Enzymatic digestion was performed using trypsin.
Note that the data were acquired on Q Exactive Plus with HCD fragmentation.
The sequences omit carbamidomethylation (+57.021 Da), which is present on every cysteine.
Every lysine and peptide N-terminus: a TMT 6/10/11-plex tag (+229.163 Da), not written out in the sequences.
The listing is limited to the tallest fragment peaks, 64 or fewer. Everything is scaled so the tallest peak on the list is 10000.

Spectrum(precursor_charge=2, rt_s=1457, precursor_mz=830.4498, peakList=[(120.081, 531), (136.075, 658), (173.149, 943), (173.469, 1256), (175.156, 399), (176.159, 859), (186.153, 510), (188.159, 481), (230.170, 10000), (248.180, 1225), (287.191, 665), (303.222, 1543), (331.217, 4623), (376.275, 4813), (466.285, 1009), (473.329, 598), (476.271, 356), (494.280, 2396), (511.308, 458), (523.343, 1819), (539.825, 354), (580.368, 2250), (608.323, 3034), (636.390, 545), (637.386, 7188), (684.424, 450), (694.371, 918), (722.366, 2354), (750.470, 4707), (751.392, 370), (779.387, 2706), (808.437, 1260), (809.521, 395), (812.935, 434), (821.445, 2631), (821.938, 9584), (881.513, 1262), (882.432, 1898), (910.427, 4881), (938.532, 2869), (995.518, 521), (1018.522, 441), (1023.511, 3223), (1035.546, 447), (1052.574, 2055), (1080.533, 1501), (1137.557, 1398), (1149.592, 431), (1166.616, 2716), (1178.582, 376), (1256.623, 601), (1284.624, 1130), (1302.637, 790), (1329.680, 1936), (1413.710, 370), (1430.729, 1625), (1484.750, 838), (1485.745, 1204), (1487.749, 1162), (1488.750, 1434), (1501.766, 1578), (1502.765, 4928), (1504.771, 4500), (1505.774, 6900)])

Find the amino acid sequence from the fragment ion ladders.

With a charge of 2+, the precursor at m/z 830.4498 amounts to 1658.885 Da as a neutral molecule.

The y series is read from the C-terminus and starts from water plus a proton (19.018):
y1 376.275: +357.257 = K(+229.16)
y2 523.343: +147.068 = F
y3 580.368: +57.025 = G
y4 637.386: +57.018 = G
y5 750.470: +113.084 = L/I
y6 881.513: +131.043 = M
y7 938.532: +57.019 = G
y8 1052.574: +114.042 = N
y9 1166.616: +114.042 = N
y10 1329.680: +163.064 = Y
Difference between MH+ and the last y ion: 330.21 = T with the terminal +229.16

We read the b series from the N-terminus, starting from a proton (1.007):
b1 331.217: +330.210 = T with the terminal +229.16
b2 494.280: +163.063 = Y
b3 608.323: +114.043 = N
b4 722.366: +114.043 = N
b5 779.387: +57.021 = G
b6 910.427: +131.040 = M
b7 1023.511: +113.084 = L/I
b8 1080.533: +57.022 = G
b9 1137.557: +57.024 = G
b10 1284.624: +147.067 = F
Step from the final b ion to the whole peptide (MH+ - H2O): 357.26 = K(+229.16)

The sequence assigned to this spectrum is TYNNGMLGGFK, and its computed mass is 1658.886 Da. Note that the steps do not separate L from I.

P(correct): 0.99
Matched peaks:
| m/z | ion |
|---|---|
| 120.081 | imm(F) |
| 136.075 | imm(Y) |
| 230.170 | intact tag |
| 303.222 | a1 |
| 331.217 | b1 |
| 376.275 | y1 |
| 466.285 | a2 |
| 476.271 | b2-18 |
| 494.280 | b2 |
| 523.343 | y2 |
| 580.368 | y3 |
| 608.323 | b3 |
| 637.386 | y4 |
| 694.371 | a4 |
| 722.366 | b4 |
| 750.470 | y5 |
| 751.392 | a5 |
| 779.387 | b5 |
| 821.445 | parent-18^2 |
| 821.938 | parent-17^2 |
| 881.513 | y6 |
| 882.432 | a6 |
| 910.427 | b6 |
| 938.532 | y7 |
| 995.518 | a7 |
| 1023.511 | b7 |
| 1035.546 | y8-17 |
| 1052.574 | y8 |
| 1080.533 | b8 |
| 1137.557 | b9 |
| 1149.592 | y9-17 |
| 1166.616 | y9 |
| 1256.623 | a10 |
| 1284.624 | b10 |
| 1329.680 | y10 |